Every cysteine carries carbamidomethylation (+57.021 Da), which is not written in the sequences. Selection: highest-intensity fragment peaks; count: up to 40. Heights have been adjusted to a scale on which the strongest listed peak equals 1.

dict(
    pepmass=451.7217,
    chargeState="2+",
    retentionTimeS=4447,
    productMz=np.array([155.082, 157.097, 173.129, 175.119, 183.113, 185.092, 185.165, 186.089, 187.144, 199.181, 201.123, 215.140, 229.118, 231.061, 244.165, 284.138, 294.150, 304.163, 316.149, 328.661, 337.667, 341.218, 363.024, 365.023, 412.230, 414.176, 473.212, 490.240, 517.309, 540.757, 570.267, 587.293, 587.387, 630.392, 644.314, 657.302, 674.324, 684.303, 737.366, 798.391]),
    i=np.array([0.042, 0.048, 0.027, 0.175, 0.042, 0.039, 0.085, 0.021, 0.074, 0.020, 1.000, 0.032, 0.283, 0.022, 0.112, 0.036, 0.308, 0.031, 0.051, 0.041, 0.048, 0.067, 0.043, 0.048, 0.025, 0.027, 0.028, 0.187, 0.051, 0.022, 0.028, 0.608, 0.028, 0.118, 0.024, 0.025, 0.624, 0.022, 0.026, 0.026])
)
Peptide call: DLSPWER (secure, 99%)
Modifications: none
Explained intensity: 78%
Bond coverage: 5 of 6
Precursor neutral mass: 901.429 Da
Residues whose order the peaks leave open: D1-L2
Peak identities:
175.119 y1+
304.163 y2+
490.240 y3+
587.293 y4+
294.150 y4++
674.324 y5+
337.667 y5++
229.118 b2+
316.149 b3+
473.212 y3-NH3+
570.267 y4-NH3+
657.302 y5-NH3+
328.661 y5-H2O++
201.123 a2+
157.097 SP-CO internal
185.092 SP internal
284.138 PW internal

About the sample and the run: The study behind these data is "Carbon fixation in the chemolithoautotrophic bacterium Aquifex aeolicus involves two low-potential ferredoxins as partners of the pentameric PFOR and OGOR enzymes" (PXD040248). The sample derives from Aquifex aeolicus. Experimental condition: strain: VF5; material: cells; medium: SME mineral medium with H2/CO2 and thiosulfate; time: late exponential phase; extract: soluble fraction. The digestion used trypsin. Spectra from Q Exactive, fragmentation method HCD.